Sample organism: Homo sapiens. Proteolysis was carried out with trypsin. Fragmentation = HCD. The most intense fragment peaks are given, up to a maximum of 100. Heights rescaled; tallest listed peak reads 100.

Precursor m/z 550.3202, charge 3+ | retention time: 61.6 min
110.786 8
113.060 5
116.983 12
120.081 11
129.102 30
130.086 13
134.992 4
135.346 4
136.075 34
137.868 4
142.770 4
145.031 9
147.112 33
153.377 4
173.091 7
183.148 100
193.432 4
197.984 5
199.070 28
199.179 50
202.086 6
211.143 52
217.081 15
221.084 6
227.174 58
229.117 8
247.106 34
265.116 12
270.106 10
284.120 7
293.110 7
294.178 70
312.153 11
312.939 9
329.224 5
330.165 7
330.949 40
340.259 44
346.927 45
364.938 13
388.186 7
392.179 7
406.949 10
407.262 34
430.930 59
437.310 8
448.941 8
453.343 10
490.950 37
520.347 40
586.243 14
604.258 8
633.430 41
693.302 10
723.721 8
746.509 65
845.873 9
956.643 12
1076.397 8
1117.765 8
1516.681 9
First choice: EYLDTAPILILIFK
Match confidence: confident
Chemical formula: C81H129N15O21
Calculated monoisotopic mass: 1647.9487 Da
Intensity explained: 41%
Protein: Iodotyrosine deiodinase 1 (IYD, Q6PHW0)
Precursor neutral mass: 1647.939 Da
Order not shown by the fragments: E1-Y2, L3-A6, P7-I8
What each peak is: y1 at 147.112; y2 at 294.178; y3 at 407.262; y4 at 520.347; y5 at 633.430; y6 at 746.509; y8 at 956.643; b2 at 293.110; b6 at 693.302; y1-H2O at 129.102; y1-NH3 at 130.086; b3-H2O at 388.186; b5-H2O at 604.258; a2 at 265.116; int LDT-H2O at 312.153; int LDT at 330.165; int ILI at 340.259; int YLD at 392.179; int PILI at 437.310; imm F at 120.081; imm Y at 136.075